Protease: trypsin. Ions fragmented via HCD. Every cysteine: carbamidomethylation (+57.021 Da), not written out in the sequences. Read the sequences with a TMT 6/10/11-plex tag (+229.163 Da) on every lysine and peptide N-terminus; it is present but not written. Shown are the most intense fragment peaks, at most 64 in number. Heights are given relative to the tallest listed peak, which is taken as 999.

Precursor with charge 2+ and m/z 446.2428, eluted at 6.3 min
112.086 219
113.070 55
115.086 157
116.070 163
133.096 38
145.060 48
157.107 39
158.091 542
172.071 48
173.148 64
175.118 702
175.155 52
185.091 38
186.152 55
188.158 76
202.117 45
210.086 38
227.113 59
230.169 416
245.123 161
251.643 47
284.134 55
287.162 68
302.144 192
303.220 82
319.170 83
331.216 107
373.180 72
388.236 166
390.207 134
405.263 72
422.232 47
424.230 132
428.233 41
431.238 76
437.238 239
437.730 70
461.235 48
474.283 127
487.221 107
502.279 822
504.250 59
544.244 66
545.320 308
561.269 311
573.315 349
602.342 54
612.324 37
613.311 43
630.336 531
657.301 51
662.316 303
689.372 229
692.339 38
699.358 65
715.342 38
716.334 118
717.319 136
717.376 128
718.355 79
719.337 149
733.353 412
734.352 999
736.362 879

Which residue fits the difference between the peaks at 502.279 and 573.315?
Taking the difference yields 71.036, in agreement with alanine (A), residue mass 71.037.

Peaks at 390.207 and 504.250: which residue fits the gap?
The gap is 114.043, which matches asparagine (N), residue mass 114.043.

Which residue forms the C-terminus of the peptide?
R, arginine.

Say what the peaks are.
175.118: y1 | 319.170: y3 | 390.207: y4 | 504.250: y5 | 561.269: y6 | 331.216: b1 | 388.236: b2 | 502.279: b3 | 573.315: b4 | 630.336: b5 | 157.107: y1-H2O | 158.091: y1-NH3 | 245.123: y2-NH3 | 302.144: y3-NH3 | 373.180: y4-NH3 | 487.221: y5-NH3 | 544.244: y6-NH3 | 612.324: b5-H2O | 613.311: b5-NH3 | 699.358: b6-H2O | 303.220: a1 | 474.283: a3 | 545.320: a4 | 602.342: a5 | 437.238: parent-H2O++ | 437.730: parent-NH3++ | 145.060: int(GS) | 172.071: int(GN) | 112.086: Imm-R-NH3 | 230.169: tag ion

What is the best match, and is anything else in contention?
TGNAGSR
Match probability: 99%
Alternative assignments: none found

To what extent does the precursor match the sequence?
The m/z calculates to 446.2459, so the error is -7.0 ppm.

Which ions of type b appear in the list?
b1, b2, b3, b4 and b5.